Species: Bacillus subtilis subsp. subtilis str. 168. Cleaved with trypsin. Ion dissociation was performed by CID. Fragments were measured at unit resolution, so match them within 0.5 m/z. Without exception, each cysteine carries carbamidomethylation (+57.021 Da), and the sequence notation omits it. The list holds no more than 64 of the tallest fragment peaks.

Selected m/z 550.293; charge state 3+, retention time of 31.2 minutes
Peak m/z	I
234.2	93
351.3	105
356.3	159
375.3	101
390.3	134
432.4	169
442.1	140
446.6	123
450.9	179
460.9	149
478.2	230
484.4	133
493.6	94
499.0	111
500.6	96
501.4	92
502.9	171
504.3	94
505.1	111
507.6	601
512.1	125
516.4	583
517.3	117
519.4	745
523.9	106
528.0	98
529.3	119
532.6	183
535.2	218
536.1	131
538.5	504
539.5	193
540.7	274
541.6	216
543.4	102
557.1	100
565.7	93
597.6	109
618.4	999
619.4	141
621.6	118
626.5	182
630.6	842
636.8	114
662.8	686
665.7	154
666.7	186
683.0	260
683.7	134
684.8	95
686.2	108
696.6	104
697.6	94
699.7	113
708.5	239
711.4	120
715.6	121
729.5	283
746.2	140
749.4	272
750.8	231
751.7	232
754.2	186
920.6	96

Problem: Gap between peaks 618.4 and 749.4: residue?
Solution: Peak-to-peak difference 131.0; matches methionine (M), residue mass 131.0.

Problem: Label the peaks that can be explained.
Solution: [(234.2, "y2"), (390.3, "y4"), (519.4, "y5"), (618.4, "y6"), (749.4, "y7"), (432.4, "y8 2+"), (920.6, "y9"), (460.9, "y9 2+"), (746.2, "y14 2+"), (729.5, "b7"), (450.9, "b9 2+"), (516.4, "b10 2+"), (630.6, "b12 2+"), (708.5, "b14 2+"), (507.6, "b10-H2O 2+"), (619.4, "y6 iso1")]

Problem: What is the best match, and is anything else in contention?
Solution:
  GTTRSLLGNMVEGVSK 99%

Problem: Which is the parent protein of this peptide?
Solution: Large ribosomal subunit protein uL6 (rplF, P46898), residues 67 to 82.